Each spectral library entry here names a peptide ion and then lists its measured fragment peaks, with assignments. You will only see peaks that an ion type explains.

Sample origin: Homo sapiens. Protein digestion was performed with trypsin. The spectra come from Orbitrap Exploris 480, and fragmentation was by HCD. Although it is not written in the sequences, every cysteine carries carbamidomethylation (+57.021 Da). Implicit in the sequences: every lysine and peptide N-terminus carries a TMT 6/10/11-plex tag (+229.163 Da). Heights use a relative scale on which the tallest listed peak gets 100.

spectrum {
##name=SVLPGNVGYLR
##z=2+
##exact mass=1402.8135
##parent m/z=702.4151
112.086 / 10 <immonium R-NH3>; 136.076 / 34 <immonium Y>; 175.119 / 50 <y1>; 230.170 / 100 <tag ion>; 269.124 / 10 <int(PGN)>; 271.176 / 10 <y2-NH3>; 288.203 / 23 <y2>; 317.202 / 36 <b1>
388.277 / 17 <a2>; 416.271 / 46 <b2>; 529.356 / 51 <b3>; 797.469 / 27 <b6>; 858.439 / 10 <y8-NH3>; 875.470 / 65 <y8>; 953.564 / 12 <b8>; 988.559 / 20 <y9>
1087.624 / 16 <y10>
}
Conf.: 99%

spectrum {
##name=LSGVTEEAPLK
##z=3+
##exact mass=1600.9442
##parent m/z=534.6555
230.171 / 93 <tag ion>; 293.710 / 16 <y3^2+>; 343.253 / 10 <b1>; 376.276 / 100 <y1>; 430.288 / 9 <b2>; 458.279 / 18 <y6^2+>; 487.309 / 30 <b3>; 489.361 / 29 <y2>
586.409 / 61 <y3>; 669.411 / 21 <b5-H2O>; 687.425 / 22 <b5>; 816.465 / 31 <b6>; 945.508 / 23 <b7>
}
Conf.: 99%